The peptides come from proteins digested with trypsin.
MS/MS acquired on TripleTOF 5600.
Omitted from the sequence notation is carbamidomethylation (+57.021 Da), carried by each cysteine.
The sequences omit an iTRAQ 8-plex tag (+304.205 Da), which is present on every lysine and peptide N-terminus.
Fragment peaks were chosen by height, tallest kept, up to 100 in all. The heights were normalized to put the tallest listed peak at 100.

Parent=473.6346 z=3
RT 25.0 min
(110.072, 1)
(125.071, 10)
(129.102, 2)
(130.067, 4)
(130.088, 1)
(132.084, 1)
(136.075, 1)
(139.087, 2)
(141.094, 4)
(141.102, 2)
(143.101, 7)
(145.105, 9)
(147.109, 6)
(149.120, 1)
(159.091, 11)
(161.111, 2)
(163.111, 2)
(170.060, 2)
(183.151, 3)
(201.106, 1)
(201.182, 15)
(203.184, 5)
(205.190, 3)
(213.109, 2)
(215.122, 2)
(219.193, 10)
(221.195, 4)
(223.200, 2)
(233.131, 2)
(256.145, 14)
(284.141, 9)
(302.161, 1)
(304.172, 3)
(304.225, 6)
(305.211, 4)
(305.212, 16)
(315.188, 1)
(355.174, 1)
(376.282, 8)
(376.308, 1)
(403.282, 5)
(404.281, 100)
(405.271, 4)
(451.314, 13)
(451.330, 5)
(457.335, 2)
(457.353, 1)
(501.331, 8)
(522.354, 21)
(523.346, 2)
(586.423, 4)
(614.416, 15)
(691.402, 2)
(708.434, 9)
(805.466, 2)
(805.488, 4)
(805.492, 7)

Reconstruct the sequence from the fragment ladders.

For the precursor at m/z 473.6346 in charge state 3+, the neutral mass is 1417.882 Da.

Beginning at water plus a proton (19.018), read the y ions from the C-terminus:
y1 451.314: +432.296 = K(+304.21)
y2 522.354: +71.040 = A
y3 708.434: +186.080 = W
y4 805.488: +97.054 = P
Whole peptide (MH+) minus the last y ion: 613.40 = a stretch of undetermined residues

b series read N-terminus first; origin at a proton (1.007):
b1 404.281: +403.274 = V with the terminal +304.21
b2 501.331: +97.050 = P
b3 614.416: +113.085 = L/I

The peptide matched here is VPIPWAK; its mass is calculated as 1417.891 Da. These steps cannot tell L from I.

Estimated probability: 0.99
Matched peaks: 159.091 [immonium W], 256.145 [internal PW-CO], 284.141 [internal PW], 305.212 [cleaved tag], 355.174 [internal PWA], 376.282 [a1], 404.281 [b1], 451.314 [y1], 501.331 [b2], 522.354 [y2], 586.423 [a3], 614.416 [b3], 691.402 [y3-NH3], 708.434 [y3], 805.488 [y4]